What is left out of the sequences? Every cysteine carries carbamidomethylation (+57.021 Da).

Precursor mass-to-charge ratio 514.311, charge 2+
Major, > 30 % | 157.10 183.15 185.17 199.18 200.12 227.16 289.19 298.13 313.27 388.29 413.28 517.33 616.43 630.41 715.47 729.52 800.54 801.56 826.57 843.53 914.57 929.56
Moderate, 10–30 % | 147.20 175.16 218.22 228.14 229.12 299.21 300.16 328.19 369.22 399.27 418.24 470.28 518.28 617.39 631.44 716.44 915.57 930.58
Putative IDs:
- IAQVVEVAAK, probability 0.99
Modifications: none | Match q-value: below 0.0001 | Organism: Mycolicibacterium smegmatis | Residues whose order the peaks leave open: none
Peak labels: y6+ (616.43), y5+ (517.33), a2+ (157.10), y7+ (715.47), y2-H2O+ (200.12), y4+ (388.29), y3+ (289.19), y9+ (914.57), b2+ (185.17), b3+ (313.27), y8+ (843.53), y2+ (218.22), y1+ (147.20), y7+ isotope (716.44), y6+ isotope (617.39), y5+ isotope (518.28), y9+ isotope (915.57)

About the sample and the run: In terms of species, the sample is from Mycolicibacterium smegmatis. Sample details: material: whole cells; medium: Middlebrook 7H9; time: mid-exponential phase (OD600 0.8); genotype: wild type. The sample was digested using trypsin. Data acquired on Orbitrap Fusion. Fragment masses are of low resolution, good to about 0.5 m/z.